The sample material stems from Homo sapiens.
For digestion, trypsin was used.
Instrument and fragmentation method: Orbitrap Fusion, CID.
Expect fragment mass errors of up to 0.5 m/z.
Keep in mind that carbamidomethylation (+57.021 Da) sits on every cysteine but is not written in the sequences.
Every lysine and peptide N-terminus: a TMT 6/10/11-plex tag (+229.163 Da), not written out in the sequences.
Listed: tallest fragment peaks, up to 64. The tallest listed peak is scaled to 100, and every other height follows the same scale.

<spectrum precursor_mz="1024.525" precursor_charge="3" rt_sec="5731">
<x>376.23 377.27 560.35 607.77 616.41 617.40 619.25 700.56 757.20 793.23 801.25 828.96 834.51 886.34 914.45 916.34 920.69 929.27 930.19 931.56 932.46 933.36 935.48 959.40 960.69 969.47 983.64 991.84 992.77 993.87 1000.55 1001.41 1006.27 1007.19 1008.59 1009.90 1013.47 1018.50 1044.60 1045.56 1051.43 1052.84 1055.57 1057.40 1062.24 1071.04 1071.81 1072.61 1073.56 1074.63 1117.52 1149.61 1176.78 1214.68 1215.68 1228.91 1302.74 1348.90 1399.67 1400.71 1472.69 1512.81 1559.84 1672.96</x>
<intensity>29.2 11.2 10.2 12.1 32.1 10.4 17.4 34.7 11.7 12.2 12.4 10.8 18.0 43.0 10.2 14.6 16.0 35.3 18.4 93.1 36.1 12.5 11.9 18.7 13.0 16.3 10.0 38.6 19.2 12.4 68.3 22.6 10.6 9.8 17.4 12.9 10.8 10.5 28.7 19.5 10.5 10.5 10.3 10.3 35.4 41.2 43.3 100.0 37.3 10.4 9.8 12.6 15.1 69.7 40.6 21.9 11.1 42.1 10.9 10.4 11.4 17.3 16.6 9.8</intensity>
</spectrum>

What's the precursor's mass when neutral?
3070.553 Da = 3 × (m/z − 1.00728).

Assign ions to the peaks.
376.23 -> y1 +K, 834.51 -> y5, 931.56 -> y6 +P, 1018.50 -> y7 +S, 1117.52 -> y8 +V, 1214.68 -> y9 +P, 1472.69 -> y12 +GNS, 1559.84 -> y13 +S, 1672.96 -> y14 +I, 1000.55 -> y17++ +PTE, 1057.40 -> y18++ +I, 1228.91 -> y22++, 616.41 -> b3 +RDD, 959.40 -> b7, 1072.61 -> b8 +I, 1399.67 -> b11 +PTE, 700.56 -> b11++, 1512.81 -> b12 +I, 757.20 -> b12++, 828.96 -> b14++ +SG, 886.34 -> b15++ +N, 929.27 -> b16++ +S, 1071.04 -> b19++ +PVS, 1176.78 -> b21++ +PN, 1348.90 -> b24++ +TQD, 1055.57 -> b8-NH3, 920.69 -> b16-H2O++, 1062.24 -> b19-H2O++, 1044.60 -> a8, 617.40 -> b3 M+1, 932.46 -> y6 M+1, 1073.56 -> b8 M+1, 1215.68 -> y9 M+1, 1400.71 -> b11 M+1

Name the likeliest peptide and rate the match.
RDDGQASIPTEISGNSPVSPNTQDK, confident, 99%